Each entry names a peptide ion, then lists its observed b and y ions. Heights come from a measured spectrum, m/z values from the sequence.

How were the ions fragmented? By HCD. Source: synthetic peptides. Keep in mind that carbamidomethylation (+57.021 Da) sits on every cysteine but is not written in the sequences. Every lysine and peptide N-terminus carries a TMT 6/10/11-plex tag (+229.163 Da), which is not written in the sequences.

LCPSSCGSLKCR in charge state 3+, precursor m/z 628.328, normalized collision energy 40
175.119	999	y1
335.150	110	y2
343.254	529	b1
346.707	40	y3 2+
403.249	50	y4 2+
503.285	749	b2
555.292	60	y7 2+
598.807	70	y8 2+
642.324	70	y9 2+
687.370	170	b4
690.850	450	y10 2+
692.407	60	y3
770.865	490	y11 2+
774.402	160	b5
854.933	120	b11 2+
892.524	50	y5
934.432	50	b6
991.454	50	b7
1078.486	90	b8
1109.576	100	y7
1196.608	150	y8
1283.640	100	y9
1380.693	330	y10

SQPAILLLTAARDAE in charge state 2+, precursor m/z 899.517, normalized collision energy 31
148.060	20	y1
317.202	380	b1
445.261	999	b2
490.226	30	y4
542.314	30	b3
561.263	50	y5
613.351	170	b4
632.300	60	y6
726.435	240	b5
732.959	140	b12 2+
733.348	90	y7
790.472	320	b13 2+
825.991	120	b14 2+
839.519	180	b6
846.432	110	y8
952.603	110	b7
959.516	100	y9
1065.687	70	b8
1072.600	110	y10
1166.735	20	b9
1185.684	50	y11
1256.721	20	y12
1308.809	10	b11
1353.774	270	y13
1481.832	20	y14

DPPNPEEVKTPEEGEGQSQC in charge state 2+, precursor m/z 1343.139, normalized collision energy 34
179.048	20	y1
307.107	30	y2
345.197	999	b1
394.139	30	y3
442.250	70	b2
539.303	10	b3
579.219	10	y5
653.346	170	b4
765.283	20	y7
783.432	50	b10 2+
879.441	30	b6
896.480	40	b12 2+
961.001	60	b13 2+
989.512	10	b14 2+
1008.484	60	b7
1016.970	10	y16 2+
1054.033	60	b15 2+
1082.544	30	b16 2+
1107.552	30	b8
1120.421	60	y10
1146.573	50	b17 2+
1171.044	190	y19 2+
1190.089	20	b18 2+
1254.119	30	b19 2+
1464.810	20	b9
1565.858	20	b10
1578.727	30	y12
1677.795	10	y13

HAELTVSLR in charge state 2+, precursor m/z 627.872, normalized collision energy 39
175.119	999	y1
288.203	94	y2
340.700	219	b4 2+
367.229	656	b1
375.235	156	y3
391.224	187	b5 2+
438.266	281	b2
440.758	31	b6 2+
474.303	94	y4
484.274	94	b7 2+
567.309	562	b3
575.351	94	y5
680.393	343	b4
688.435	375	y6
781.441	312	b5
817.478	250	y7
880.509	125	b6
888.515	812	y8
967.541	156	b7

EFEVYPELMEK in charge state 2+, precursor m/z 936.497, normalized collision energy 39
359.213	450	b1
376.276	360	y1
488.273	10	y6 2+
505.318	210	y2
506.281	220	b2
635.324	999	b3
734.392	589	b4
749.443	160	y4
878.485	40	y5
897.456	310	b5
975.538	490	y6
994.508	10	b6
1123.551	70	b7
1138.602	170	y7
1236.635	40	b8
1237.670	60	y8
1366.713	20	y9
1367.675	30	b9
1513.781	30	y10

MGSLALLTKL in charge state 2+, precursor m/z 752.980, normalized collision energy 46
361.211	370	b1
418.232	290	b2
489.360	240	y2
505.264	779	b3
590.407	150	y3
618.348	719	b4
689.385	999	b5
703.492	160	y4
802.469	360	b6
816.576	70	y5
887.613	60	y6
915.553	100	b7
1016.601	20	b8
1144.750	20	y9

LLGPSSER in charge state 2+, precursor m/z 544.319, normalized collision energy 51
175.119	999	y1
304.162	70	y2
343.254	839	b1
391.194	70	y3
456.338	390	b2
478.226	20	y4
513.360	809	b3
575.278	70	y5
632.300	130	y6
697.445	50	b5
745.384	90	y7

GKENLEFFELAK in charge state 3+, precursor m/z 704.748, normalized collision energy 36
287.192	20	b1
322.728	20	b2 2+
376.276	310	y1
387.250	110	b3 2+
444.271	240	b4 2+
447.313	430	y2
500.813	170	b5 2+
556.813	20	y7 2+
560.397	360	y3
565.335	999	b6 2+
638.869	509	b7 2+
644.450	10	b2
689.440	340	y4
712.403	290	b8 2+
773.492	30	b3
776.924	629	b9 2+
833.466	150	b10 2+
836.508	290	y5
868.985	80	b11 2+
887.535	40	b4
913.527	10	y11 2+
983.576	250	y6
1000.619	30	b5
1112.619	100	y7
1129.662	110	b6
1225.703	40	y8
1276.730	50	b7
1339.746	30	y9
1423.799	30	b8
1552.841	40	b9
1665.925	20	b10

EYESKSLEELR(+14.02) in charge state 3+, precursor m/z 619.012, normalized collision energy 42
189.135	979	y1
302.219	999	y2
359.213	340	b1
431.261	160	y3
522.276	160	b2
548.308	130	b5 2+
560.304	80	y4
591.824	230	b6 2+
602.859	170	y8 2+
648.366	120	b7 2+
651.319	160	b3
667.380	70	y9 2+
673.388	50	y5
712.887	380	b8 2+
738.351	80	b4
748.912	120	y10 2+
760.420	130	y6
777.409	330	b9 2+
833.951	50	b10 2+

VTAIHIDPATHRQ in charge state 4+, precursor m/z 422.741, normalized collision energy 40
220.622	190	y3 2+
271.146	40	y4 2+
303.178	220	y2
306.664	20	y5 2+
329.239	240	b1
355.191	130	y6 2+
376.237	380	b5 2+
412.704	20	y7 2+
430.286	519	b2
432.779	30	b6 2+
440.236	430	y3
490.292	579	b7 2+
501.323	999	b3
538.819	10	b8 2+
541.284	460	y4
594.318	60	y10 2+
612.321	240	y5
614.407	919	b4
709.374	380	y6
751.466	60	b5
824.401	50	y7

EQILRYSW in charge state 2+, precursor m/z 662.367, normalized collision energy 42
205.097	250	y1
292.129	170	y2
359.213	330	b1
435.274	260	b5 2+
455.193	20	y3
487.271	999	b2
516.806	20	b6 2+
560.322	80	b7 2+
600.355	919	b3
611.294	80	y4
713.440	360	b4
724.378	100	y5
837.462	90	y6
965.520	250	y7